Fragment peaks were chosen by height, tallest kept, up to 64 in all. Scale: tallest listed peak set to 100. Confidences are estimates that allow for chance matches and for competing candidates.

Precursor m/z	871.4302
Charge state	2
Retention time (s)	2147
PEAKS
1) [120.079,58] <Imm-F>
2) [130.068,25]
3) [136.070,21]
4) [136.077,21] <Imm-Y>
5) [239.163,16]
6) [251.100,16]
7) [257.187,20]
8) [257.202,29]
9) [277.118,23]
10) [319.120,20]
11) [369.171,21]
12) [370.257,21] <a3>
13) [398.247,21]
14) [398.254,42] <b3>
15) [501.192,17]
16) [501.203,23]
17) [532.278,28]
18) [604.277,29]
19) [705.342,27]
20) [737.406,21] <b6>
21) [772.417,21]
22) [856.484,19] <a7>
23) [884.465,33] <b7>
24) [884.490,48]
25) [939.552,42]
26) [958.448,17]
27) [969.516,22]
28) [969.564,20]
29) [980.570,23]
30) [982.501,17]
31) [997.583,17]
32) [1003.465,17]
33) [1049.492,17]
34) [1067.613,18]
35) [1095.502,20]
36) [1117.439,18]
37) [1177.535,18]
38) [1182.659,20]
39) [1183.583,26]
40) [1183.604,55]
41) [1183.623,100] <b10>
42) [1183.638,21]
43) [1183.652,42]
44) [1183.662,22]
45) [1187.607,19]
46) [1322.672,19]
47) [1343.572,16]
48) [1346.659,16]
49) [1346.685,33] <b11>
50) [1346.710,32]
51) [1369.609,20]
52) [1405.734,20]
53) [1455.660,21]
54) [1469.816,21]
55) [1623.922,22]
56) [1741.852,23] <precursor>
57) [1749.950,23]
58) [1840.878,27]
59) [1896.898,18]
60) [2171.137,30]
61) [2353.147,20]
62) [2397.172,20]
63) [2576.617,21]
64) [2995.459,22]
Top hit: RQIPQNFIADYFET [fairly confident, 90%]
PTMs: none
Chemical formula: C80H116N20O24
Monoisotopic mass: 1740.8471 Da
Error: -0.7 ppm
Intensity explained: 23%
Bond coverage: 5 of 13
Neutral mass: 1740.846 Da

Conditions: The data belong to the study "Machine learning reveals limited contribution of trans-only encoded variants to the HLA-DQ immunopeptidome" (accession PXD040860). Sample origin: Homo sapiens. These peptides were analyzed without prior protease digestion. What were the spectra measured on? TripleTOF 5600.